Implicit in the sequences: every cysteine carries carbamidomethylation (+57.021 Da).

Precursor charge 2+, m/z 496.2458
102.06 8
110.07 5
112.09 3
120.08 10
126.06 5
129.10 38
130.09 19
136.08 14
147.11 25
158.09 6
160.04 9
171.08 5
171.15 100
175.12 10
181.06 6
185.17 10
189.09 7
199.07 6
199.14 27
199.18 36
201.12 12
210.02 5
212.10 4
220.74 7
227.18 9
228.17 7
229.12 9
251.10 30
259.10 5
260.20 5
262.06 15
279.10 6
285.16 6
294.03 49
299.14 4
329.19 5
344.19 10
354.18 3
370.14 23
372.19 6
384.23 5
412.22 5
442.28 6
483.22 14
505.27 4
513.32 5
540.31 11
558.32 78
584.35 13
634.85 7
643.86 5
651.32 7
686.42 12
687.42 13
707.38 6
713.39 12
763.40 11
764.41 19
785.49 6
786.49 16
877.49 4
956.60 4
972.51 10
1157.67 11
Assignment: DYEAAIGPR
Confidence: 0.90
Modifications: none
Precursor error: -0.0 ppm
Matched intensity: 14%
Backbone bonds with an ion: 6 of 8
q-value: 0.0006
Precursor neutral mass: 990.477 Da
Residues whose order the peaks leave open: D1-Y2, G7-P8
Annotated peaks: 251.10: a2; 136.08: imm Y; 584.35: y6; 713.39: y7; 175.12: y1; 102.06: imm E; 158.09: y1-17; 442.28: y4; 279.10: b2; 329.19: y3; 513.32: y5; 112.09: imm R-17

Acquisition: The peptides result from digestion with trypsin. For these measurements the instrument was Orbitrap Fusion. The software merged each recognised isotope cluster into one peak at charge 1.